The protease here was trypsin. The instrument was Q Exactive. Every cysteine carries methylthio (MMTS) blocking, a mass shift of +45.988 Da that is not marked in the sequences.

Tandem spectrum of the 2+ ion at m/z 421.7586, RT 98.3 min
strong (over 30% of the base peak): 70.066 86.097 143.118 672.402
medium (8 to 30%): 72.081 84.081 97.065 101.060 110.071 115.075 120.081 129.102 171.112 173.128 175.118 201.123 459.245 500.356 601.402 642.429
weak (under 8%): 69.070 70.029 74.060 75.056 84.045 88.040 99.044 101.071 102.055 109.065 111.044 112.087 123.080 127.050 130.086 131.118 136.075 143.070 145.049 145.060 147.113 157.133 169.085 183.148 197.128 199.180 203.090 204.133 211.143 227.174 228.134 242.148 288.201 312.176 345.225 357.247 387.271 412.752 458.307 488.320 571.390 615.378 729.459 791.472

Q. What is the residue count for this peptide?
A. It has 8 residues.

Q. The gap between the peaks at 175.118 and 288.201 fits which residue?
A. The residue mass of leucine or isoleucine (L/I) is 113.084, which matches the gap of 113.083.

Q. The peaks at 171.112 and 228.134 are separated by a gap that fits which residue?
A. The gap is 57.022, which matches glycine (G), residue mass 57.021.

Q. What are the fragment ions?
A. Imm-L/I = 86.097, a2 = 143.118, y6 = 672.402, y1 = 175.118, Imm-V = 72.081, y4 = 500.356, b2 = 171.112, Imm-D = 88.040, y3 = 387.271, prec-H2O(2+) = 412.752, y5 = 615.378, y2 = 288.201, Imm-R-NH3 = 112.087, b3 = 228.134

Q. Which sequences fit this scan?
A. GIGDIVLR - confident
Another precursor seems to contribute: SIAIIIGR/2 at m/z 421.78, with b2 = 201.123, y3 = 345.225, y4 = 458.307, y5 = 571.390, y6 = 642.429